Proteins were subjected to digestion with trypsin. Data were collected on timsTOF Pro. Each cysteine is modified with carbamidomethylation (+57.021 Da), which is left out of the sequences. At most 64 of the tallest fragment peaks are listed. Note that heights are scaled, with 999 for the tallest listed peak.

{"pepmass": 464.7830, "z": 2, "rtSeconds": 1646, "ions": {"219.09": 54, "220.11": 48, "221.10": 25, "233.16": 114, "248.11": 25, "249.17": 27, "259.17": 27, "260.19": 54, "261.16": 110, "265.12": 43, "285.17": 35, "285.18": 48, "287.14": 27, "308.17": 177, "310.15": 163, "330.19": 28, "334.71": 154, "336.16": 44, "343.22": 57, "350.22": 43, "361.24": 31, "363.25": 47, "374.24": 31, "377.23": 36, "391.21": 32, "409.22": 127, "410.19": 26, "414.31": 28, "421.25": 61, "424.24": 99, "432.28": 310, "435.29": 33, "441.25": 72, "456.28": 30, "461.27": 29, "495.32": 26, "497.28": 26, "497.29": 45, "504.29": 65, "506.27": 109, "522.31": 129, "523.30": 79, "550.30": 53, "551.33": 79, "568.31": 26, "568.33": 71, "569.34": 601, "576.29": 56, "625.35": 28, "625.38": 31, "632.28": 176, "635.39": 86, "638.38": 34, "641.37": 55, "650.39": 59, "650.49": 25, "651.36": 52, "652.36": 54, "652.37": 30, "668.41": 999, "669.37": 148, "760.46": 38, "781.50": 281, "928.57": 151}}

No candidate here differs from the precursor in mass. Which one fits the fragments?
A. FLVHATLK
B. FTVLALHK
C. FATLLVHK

Result: A, FLVHATLK. Count the b and y ions that match: 11 for A, 2 for B and 1 for C.

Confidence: secure
Fragment annotation: 260.19 = y2, 432.28 = y4, 569.34 = y5, 285.17 = y5^2, 668.41 = y6, 334.71 = y6^2, 781.50 = y7, 261.16 = b2, 497.29 = b4, 568.33 = b5, 669.37 = b6, 551.33 = y5-18, 650.39 = y6-18, 651.36 = b6-18, 233.16 = a2, 928.57 = precursor, 308.17 = VHA internal, 310.15 = HAT internal, 350.22 = LVH internal, 409.22 = VHAT internal, 421.25 = LVHA internal